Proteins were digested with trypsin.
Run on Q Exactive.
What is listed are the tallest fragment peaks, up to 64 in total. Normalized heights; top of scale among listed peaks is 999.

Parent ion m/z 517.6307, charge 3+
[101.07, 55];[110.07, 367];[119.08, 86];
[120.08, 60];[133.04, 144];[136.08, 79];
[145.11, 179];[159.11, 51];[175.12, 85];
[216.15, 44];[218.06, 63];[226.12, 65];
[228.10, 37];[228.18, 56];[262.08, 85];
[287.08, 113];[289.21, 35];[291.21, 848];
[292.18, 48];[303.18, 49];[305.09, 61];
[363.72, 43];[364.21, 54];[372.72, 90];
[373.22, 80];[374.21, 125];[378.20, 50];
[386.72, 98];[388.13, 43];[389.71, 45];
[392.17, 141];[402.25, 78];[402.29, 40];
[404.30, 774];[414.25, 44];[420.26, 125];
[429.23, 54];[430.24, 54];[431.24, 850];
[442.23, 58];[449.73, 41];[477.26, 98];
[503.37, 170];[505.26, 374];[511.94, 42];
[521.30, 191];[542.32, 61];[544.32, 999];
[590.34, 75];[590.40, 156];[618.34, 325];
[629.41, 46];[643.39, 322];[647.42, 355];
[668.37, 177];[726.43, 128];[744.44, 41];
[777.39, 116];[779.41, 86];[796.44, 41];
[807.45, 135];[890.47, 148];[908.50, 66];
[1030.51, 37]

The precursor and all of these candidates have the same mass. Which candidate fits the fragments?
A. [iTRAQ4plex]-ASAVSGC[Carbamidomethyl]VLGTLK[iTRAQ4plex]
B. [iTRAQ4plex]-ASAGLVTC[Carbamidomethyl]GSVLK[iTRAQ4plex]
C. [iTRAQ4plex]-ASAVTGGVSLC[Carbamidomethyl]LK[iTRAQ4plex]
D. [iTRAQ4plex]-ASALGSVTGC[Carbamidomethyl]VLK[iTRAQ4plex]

(B)

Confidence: 99%
Peaks accounted for: 291.21 y1; 404.30 y2; 503.37 y3; 590.40 y4; 647.42 y5; 807.45 y6; 908.50 y7; 668.37 y12++; 216.15 b1; 303.18 b2; 374.21 b3; 431.24 b4; 544.32 b5; 643.39 b6; 744.44 b7; 629.41 y5-H2O; 726.43 b7-H2O; 1030.51 b10-H2O; 218.06 internal-C[Carbamidomethyl]G; 262.08 internal-TC[Carbamidomethyl]; 287.08 internal-C[Carbamidomethyl]GS-H2O; 305.09 internal-C[Carbamidomethyl]GS; 133.04 imm. C(cam); 145.11 whole tag